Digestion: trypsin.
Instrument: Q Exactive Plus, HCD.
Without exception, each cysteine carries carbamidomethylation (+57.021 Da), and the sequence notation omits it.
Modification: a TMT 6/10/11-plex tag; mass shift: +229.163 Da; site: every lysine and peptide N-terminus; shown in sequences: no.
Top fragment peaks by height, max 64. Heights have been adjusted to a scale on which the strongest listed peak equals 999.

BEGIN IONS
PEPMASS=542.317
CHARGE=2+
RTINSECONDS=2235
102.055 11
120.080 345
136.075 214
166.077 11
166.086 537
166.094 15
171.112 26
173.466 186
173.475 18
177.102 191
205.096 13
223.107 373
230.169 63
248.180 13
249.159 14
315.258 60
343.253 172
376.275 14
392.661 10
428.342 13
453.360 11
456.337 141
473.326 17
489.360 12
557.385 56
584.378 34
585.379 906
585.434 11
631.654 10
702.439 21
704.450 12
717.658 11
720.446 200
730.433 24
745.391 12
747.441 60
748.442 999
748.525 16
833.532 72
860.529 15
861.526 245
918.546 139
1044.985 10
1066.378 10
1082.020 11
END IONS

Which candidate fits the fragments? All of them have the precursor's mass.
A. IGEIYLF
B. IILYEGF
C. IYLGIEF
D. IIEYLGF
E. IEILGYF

D: IIEYLGF.

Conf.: very strong
Fragment assignments: 102.055 is imm(E) | 120.080 is imm(F) | 136.075 is imm(Y) | 166.086 is y1 | 171.112 is int(LG) | 205.096 is y2-18 | 223.107 is y2 | 230.169 is whole tag | 315.258 is a1 | 343.253 is b1 | 428.342 is a2 | 456.337 is b2 | 557.385 is a3 | 585.379 is b3 | 720.446 is a4 | 730.433 is b4-18 | 748.442 is b4 | 833.532 is a5 | 861.526 is b5 | 918.546 is b6